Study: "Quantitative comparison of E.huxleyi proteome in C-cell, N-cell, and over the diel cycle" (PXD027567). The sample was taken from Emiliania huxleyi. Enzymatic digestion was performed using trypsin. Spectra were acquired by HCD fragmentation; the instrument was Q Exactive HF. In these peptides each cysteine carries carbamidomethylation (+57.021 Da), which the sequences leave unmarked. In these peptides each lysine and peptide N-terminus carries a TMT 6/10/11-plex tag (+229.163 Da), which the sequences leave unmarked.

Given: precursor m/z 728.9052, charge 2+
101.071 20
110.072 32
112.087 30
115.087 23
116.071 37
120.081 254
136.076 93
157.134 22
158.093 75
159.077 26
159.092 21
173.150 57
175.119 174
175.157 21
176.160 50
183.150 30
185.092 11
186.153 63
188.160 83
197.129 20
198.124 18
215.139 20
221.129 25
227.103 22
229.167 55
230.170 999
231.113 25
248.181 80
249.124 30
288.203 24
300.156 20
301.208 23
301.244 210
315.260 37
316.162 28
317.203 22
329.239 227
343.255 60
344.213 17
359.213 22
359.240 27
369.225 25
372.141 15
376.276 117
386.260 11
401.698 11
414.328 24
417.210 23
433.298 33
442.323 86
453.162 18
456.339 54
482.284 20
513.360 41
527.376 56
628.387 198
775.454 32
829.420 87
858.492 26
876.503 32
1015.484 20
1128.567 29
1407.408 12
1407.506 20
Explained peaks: {"intact tag": 230.170, "immonium F": 120.081, "b1": 329.239, "a1": 301.244, "b4": 628.387, "y1": 175.119, "y7": 829.420, "b2": 442.323, "y1-NH3": 158.093, "b3": 513.360, "b5": 775.454, "b6": 876.503, "immonium R-NH3": 112.087, "y10": 1128.567, "y3-NH3": 316.162, "b6-H2O": 858.492, "a2": 414.328, "y4-NH3": 417.210, "y9": 1015.484, "int IAD": 300.156}
Match: VIADFTFTGTR
Estimated probability: 0.99
Alternative assignments: none found
Chemical formula: C64[13C]4H106N15[15N]O19
Precursor error: +2.3 ppm
Measured neutral mass: 1455.796 Da
Order not fixed by the main ion series: F7-T10